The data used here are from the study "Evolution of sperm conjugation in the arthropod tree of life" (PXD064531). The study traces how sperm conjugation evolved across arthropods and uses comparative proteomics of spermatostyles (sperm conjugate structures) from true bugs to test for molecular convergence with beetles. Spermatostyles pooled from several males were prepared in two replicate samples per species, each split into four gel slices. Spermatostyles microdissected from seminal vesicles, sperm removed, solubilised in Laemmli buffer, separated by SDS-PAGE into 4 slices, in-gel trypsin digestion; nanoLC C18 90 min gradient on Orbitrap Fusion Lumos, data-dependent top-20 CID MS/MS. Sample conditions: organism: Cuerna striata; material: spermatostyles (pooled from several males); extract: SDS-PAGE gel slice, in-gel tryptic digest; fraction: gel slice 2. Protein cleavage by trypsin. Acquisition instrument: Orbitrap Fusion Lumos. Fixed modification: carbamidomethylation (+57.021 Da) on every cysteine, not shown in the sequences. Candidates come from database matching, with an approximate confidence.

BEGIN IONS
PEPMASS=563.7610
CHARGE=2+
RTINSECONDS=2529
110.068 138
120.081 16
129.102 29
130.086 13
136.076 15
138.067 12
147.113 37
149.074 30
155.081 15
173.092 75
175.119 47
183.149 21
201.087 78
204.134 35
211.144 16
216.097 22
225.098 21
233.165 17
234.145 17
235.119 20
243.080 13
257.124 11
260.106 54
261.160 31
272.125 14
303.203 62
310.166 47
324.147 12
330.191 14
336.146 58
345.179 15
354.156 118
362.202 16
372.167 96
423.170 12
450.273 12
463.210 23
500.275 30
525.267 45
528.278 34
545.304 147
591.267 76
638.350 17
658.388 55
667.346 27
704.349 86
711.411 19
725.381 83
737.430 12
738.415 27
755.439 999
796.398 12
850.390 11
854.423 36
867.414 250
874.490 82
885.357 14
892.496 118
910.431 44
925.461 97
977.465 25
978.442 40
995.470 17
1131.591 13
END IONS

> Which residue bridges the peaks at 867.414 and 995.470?
The interval measures 128.056 and matches glutamine (Q), residue mass 128.059.

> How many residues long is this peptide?
The peptide has 8 residues.

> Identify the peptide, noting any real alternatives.
MQYIQCQR
Probability: 99%
Could also be: -

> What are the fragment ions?
175.119 = y(1) +R | 463.210 = y(3) +CQ | 591.267 = y(4) +Q | 704.349 = y(5) +I | 867.414 = y(6) +Y | 995.470 = y(7) +Q | 260.106 = b(2) +MQ | 423.170 = b(3) +Y | 850.390 = y(6)-NH3 | 978.442 = y(7)-NH3 | 243.080 = b(2)-NH3 | 136.076 = imm Y
Another precursor seems to contribute: AEAESLYQSK [z=2] - 147.113 = y(1) | 201.087 = b(2) | 234.145 = y(2) | 272.125 = b(3) | 362.202 = y(3) | 525.267 = y(4) | 638.350 = y(5) | 725.381 = y(6) | 854.423 = y(7) | 925.461 = y(8)